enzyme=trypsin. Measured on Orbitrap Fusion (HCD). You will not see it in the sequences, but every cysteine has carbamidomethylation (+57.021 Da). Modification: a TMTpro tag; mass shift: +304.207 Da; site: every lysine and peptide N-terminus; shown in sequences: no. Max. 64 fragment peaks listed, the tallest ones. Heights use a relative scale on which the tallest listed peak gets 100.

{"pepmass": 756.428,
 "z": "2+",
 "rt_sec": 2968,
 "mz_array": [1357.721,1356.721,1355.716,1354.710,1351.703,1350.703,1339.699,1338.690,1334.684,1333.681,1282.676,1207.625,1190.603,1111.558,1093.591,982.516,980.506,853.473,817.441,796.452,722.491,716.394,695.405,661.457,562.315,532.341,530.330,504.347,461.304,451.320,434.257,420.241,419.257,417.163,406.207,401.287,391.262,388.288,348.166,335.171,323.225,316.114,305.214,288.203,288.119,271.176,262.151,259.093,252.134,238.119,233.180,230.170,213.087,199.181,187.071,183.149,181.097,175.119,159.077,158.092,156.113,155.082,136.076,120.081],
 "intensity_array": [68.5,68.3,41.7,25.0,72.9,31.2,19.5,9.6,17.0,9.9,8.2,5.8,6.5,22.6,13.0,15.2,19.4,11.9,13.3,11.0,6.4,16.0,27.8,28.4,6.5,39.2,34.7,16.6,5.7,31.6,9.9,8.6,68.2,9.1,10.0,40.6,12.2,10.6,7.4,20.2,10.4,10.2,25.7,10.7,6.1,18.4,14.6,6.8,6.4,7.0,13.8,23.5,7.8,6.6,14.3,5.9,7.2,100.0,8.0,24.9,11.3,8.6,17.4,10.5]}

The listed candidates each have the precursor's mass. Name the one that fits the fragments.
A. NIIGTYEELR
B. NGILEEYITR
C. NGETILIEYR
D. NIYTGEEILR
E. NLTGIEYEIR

D = NIYTGEEILR. A count of matched b and y ions gives 6 for A, 3 for B, 3 for C, 15 for D and 6 for E.

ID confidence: 90%
Annotated peaks:
- y1, 175.119
- b1, 419.257
- y3, 401.287
- b2, 532.341
- y4, 530.330
- b3, 695.405
- whole tag, 305.214
- y1-NH3, 158.092
- b7, 1111.558
- y8, 980.506
- y2-NH3, 271.176
- imm Y, 136.076
- a2, 504.347
- y6, 716.394
- b6, 982.516
- int GE, 187.071
- y7, 817.441
- y9, 1093.591
- a1, 391.262
- b5, 853.473
- b4, 796.452
- y2, 288.203
- int GEE, 316.114
- int TGEE, 417.163
- int TG, 159.077
- int EE, 259.093
- int TGE, 288.119
- b8-NH3, 1207.625